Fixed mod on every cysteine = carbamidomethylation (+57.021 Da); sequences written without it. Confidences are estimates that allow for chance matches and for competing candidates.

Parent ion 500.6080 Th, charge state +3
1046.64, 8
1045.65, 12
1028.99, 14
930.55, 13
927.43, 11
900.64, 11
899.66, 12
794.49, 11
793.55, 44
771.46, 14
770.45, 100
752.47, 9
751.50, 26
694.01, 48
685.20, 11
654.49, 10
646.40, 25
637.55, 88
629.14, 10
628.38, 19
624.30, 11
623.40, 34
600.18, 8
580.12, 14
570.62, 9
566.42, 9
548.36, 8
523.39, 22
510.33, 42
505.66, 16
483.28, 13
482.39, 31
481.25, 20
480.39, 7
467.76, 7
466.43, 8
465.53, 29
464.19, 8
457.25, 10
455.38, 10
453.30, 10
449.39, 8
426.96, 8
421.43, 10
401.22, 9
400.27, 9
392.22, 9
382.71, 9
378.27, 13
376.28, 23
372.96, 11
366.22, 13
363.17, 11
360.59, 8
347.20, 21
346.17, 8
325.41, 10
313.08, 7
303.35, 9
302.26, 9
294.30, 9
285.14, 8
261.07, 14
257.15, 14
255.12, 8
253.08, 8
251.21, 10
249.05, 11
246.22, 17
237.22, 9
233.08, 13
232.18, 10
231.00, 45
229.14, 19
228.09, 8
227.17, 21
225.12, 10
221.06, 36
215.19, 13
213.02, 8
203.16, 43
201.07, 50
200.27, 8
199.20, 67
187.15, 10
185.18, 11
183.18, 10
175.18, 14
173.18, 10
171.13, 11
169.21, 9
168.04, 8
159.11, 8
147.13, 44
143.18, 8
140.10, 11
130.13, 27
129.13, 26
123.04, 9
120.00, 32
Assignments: 120.00 (F immonium); 129.13 (y1-H2O+); 130.13 (y1-NH3+); 147.13 (y1+); 199.20 (a2+); 227.17 (b2+); 229.14 (y2-NH3+); 246.22 (y2+); 347.20 (y3+); 455.38 (b4+); 523.39 (y9++); 580.12 (y10++); 637.55 (y11++); 646.40 (y6+); 694.01 (y12++); 793.55 (y7+); 794.49 (y7+ M+1); 930.55 (y8+); 1045.65 (y9+); 1046.64 (y9+ M+1)
Best hit: ILDIDHFGLETVK (0.99)
Mods: none | Formula: C69H110N16O21 | Monoisotopic mass: 1498.8031 Da | Precursor mass error: -0.6 ppm | Share of listed intensity explained: 33% | Backbone bonds with an ion: 10 of 12 | Neutral mass: 1498.802 Da

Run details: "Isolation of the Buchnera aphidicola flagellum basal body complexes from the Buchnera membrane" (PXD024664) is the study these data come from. Sample organism: Buchnera aphidicola str. APS (Acyrthosiphon pisum). Recorded for this sample: strain: APS (symbiont of Acyrthosiphon pisum); material: Buchnera cells isolated from pea aphids; host: Acyrthosiphon pisum line LSR1, 4th instar. Enzyme: trypsin. Analysis was carried out on Orbitrap Fusion. MS2 resolution: low (0.5 m/z tolerance).